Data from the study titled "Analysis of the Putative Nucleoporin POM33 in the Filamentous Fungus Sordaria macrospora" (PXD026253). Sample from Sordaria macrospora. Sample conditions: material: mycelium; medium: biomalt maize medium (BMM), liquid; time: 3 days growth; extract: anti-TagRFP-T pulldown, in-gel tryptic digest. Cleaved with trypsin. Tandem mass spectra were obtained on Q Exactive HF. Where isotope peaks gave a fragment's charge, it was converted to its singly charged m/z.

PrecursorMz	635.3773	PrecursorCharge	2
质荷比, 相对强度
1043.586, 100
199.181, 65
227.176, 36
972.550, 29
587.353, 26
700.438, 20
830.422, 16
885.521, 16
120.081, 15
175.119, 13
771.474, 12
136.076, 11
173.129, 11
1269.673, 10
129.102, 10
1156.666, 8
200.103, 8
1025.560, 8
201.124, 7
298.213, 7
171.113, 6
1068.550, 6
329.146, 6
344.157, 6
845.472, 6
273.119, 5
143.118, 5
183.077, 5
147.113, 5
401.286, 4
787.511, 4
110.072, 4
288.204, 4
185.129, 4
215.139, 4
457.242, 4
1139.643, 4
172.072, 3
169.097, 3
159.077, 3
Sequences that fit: {"IIASNALGELIR": "99%"}
Modified residues: none
Theoretical neutral mass: 1268.7452 Da
Mass error: -4.1 ppm
Share of listed intensity explained: 72%
Cleavages seen: 10 of 11
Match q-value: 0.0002
Protein match: eIF-2-alpha kinase activator GCN1 (SMACR_07644, A0A8S8ZWV6)
Position in protein: 1932-1943
Residues whose order the peaks leave open: G8-E9
Fragment matches:
internal-LG-CO: 143.118
internal-AS: 159.077
internal-LG: 171.113
y1: 175.119
internal-IA: 185.129
a2: 199.181
b2: 227.176
internal-ASN: 273.119
y2: 288.204
b3: 298.213
internal-ASNA: 344.157
y3: 401.286
y5: 587.353
y6: 700.438
y7: 771.474
y8: 885.521
y9: 972.550
y10: 1043.586
y11-NH3: 1139.643
y11: 1156.666